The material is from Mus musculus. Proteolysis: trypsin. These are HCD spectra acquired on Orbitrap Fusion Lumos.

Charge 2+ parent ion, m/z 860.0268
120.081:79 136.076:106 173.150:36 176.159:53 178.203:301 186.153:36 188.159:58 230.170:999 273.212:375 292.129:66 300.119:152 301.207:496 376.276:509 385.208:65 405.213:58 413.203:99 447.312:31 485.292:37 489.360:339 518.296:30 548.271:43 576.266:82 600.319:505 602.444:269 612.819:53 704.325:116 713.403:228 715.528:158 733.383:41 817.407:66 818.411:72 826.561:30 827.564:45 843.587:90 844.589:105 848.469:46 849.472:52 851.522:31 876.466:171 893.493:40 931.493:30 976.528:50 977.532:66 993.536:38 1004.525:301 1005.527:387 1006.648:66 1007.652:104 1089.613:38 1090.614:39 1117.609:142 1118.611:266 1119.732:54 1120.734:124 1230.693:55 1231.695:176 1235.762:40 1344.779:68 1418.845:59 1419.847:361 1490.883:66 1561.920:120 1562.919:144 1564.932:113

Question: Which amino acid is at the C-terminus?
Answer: It is lysine (K).

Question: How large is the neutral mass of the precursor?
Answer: By the relation M = (m/z − 1.00728) × 2, M is 1718.039 Da.

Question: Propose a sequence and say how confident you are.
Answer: (tmt)-APSDLYQIILK(tmt) (99%)

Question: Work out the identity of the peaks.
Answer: 376.28 = y1+, 489.36 = y2+, 602.44 = y3+, 715.53 = y4+, 843.59 = y5+, 1006.65 = y6+, 1119.73 = y7+, 1418.85 = y10+, 301.21 = b1+, 485.29 = b3+, 600.32 = b4+, 713.40 = b5+, 876.47 = b6+, 1004.53 = b7+, 1117.61 = b8+, 1230.69 = b9+, 826.56 = y5-NH3+, 273.21 = a1+, 848.47 = a6+, 976.53 = a7+, 1089.61 = a8+, 292.13 = YQ internal, 300.12 = PSD internal, 405.21 = LYQ internal, 413.20 = PSDL internal, 518.30 = LYQI internal, 576.27 = PSDLY internal, 704.33 = PSDLYQ internal, 136.08 = Y immonium, 230.17 = tag ion, 1090.61 = a8+ iso1

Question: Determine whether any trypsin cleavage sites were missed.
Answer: No site was missed.